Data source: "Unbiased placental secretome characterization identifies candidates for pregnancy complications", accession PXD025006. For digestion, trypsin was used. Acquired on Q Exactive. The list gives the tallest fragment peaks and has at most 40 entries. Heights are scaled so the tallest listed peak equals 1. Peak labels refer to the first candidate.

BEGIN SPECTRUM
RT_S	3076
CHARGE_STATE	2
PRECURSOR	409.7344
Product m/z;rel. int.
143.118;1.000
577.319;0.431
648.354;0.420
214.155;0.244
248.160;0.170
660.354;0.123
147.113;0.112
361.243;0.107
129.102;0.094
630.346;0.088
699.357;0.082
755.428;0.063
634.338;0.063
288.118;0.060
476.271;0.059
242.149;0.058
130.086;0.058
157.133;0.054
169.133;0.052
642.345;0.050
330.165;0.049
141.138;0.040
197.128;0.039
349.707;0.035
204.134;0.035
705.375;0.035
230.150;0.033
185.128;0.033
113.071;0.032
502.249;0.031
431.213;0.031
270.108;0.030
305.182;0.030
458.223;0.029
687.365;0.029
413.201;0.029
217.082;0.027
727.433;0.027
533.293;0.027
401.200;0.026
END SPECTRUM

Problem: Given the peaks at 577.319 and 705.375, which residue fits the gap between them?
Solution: Gap: 128.056 | Match: glutamine (Q) | Residue mass: 128.059

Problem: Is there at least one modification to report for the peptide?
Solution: No.

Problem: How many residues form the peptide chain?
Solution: Length: 7 residues.

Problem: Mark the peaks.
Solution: 147.113 (y1), 361.243 (y3), 476.271 (y4), 577.319 (y5), 705.375 (y6), 242.149 (b2), 458.223 (b4), 129.102 (y1-H2O), 130.086 (y1-NH3), 687.365 (y6-H2O), 214.155 (a2), 330.165 (internal DTL), 431.213 (internal TDTL)

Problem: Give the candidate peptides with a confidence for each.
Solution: IQTDTLK
Confidence: fairly high
Alternative assignments: IQTDLTK [very low]
The peaks leave doubt about the order of one residue pair.

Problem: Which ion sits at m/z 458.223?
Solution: m/z 458.223 is due to b4, that is, the first 4 residues (IQTD), charge 1+.